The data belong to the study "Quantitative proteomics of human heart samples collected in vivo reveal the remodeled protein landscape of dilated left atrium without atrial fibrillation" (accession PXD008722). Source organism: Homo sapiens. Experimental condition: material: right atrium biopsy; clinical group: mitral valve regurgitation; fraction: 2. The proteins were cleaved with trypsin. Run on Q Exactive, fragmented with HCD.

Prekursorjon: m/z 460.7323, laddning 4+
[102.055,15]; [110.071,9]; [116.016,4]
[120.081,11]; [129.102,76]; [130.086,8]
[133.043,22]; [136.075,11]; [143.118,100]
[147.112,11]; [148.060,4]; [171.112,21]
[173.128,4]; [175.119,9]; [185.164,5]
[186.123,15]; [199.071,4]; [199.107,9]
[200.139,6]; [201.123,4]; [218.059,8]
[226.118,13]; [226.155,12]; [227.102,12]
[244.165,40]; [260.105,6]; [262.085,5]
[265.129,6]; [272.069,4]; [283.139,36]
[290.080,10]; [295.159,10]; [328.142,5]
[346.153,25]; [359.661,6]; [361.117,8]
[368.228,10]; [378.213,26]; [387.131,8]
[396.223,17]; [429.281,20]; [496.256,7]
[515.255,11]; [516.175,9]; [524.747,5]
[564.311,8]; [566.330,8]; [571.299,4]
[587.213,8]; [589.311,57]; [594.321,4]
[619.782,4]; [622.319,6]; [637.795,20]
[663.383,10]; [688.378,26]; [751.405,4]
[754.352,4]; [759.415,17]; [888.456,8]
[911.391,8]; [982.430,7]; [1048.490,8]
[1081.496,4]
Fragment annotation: 147.112 y1, 244.165 y2, 429.281 y4, 589.311 y5, 295.159 y5(2+), 688.378 y6, 759.415 y7, 888.456 y8, 1048.490 y9, 524.747 y9(2+), 637.795 y11(2+), 171.112 b2, 566.330 b6, 663.383 b7, 1081.496 b10, 129.102 y1-18, 130.086 y1-17, 226.155 y2-18, 143.118 a2, 200.139 a3, 186.123 internal-GK, 199.107 internal-PE-28, 218.059 internal-C[Carbamidomethyl]G, 226.118 internal-D[Dehydrated]K, 227.102 internal-PE, 260.105 internal-VC[Carbamidomethyl], 262.085 internal-EC[Carbamidomethyl]-28, 272.069 internal-EC[Carbamidomethyl]-18, 283.139 internal-GD[Dehydrated]K, 290.080 internal-EC[Carbamidomethyl], 346.153 internal-C[Carbamidomethyl]GK, 361.117 internal-C[Carbamidomethyl]EA, 387.131 internal-PEC[Carbamidomethyl], 396.223 internal-GD[Dehydrated]KL, 516.175 internal-PEC[Carbamidomethyl]E, 587.213 internal-PEC[Carbamidomethyl]EA, 102.055 imm E, 133.043 imm C(cam)
Peptide: AVGD[Dehydrated]KLPEC[Carbamidomethyl]EAVC[Carbamidomethyl]GKPK [85%]
Calculated mass: 1838.9019 Da | Error: -1.0 ppm | Share of listed intensity explained: 79% | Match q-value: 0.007